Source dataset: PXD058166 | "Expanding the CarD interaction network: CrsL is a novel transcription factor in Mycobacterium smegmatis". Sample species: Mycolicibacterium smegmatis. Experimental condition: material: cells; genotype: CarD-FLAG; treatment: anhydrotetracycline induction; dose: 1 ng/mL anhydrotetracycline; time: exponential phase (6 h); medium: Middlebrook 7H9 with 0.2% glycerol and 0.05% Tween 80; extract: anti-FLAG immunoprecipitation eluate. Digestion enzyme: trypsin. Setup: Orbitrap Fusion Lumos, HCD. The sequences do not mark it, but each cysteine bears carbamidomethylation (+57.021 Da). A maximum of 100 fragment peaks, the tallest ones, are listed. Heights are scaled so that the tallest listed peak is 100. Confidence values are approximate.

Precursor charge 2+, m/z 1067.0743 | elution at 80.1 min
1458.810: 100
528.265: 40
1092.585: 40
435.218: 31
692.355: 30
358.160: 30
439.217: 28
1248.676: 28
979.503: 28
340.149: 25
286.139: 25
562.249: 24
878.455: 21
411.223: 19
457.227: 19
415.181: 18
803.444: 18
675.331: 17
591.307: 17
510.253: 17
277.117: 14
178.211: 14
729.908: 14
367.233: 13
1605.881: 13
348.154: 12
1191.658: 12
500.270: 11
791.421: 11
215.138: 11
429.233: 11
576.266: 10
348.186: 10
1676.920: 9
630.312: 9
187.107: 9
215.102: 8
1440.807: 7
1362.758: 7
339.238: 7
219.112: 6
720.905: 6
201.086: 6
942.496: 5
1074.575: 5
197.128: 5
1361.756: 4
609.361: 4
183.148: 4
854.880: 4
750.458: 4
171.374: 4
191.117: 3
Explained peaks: 348.186 [y4], 435.218 [y5 +S], 591.307 [y7 +GV], 692.355 [y8 +T], 791.421 [y9 +V], 878.455 [y10 +S], 979.503 [y11 +T], 1092.585 [y12 +L], 1191.658 [y13 +V], 1248.676 [y14 +G], 1361.756 [y15 +L], 1458.810 [y16 +P], 729.908 [y16(2+)], 1605.881 [y17 +F], 803.444 [y17(2+)], 1676.920 [y18 +A], 358.160 [b3 +EID], 457.227 [b4 +V], 528.265 [b5 +A], 675.331 [b6 +F], 942.496 [b9 +PLG], 187.107 [y2-NH3], 1074.575 [y12-H2O], 1440.807 [y16-H2O], 720.905 [y16-H2O(2+)], 340.149 [b3-H2O], 439.217 [b4-H2O], 510.253 [b5-H2O], 215.138 [a2], 429.233 [a4], 500.270 [a5], 191.117 [internal AF-CO], 215.102 [internal DV], 219.112 [internal AF], 286.139 [internal DVA], 367.233 [internal PLGV], 1362.758 [y15 iso1]
ID: EIDVAFPLGVLTSVTGVSGSGK
Match confidence: confident
Alternatives: nothing close
Theoretical neutral mass: 2132.1365 Da
Share of listed intensity explained: 81%
Bonds covered: 15 of 21
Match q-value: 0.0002
Organism: Mycolicibacterium smegmatis
Neutral mass: 2132.134 Da
Order taken from the database: E1-D3, G16-V17, G19-K22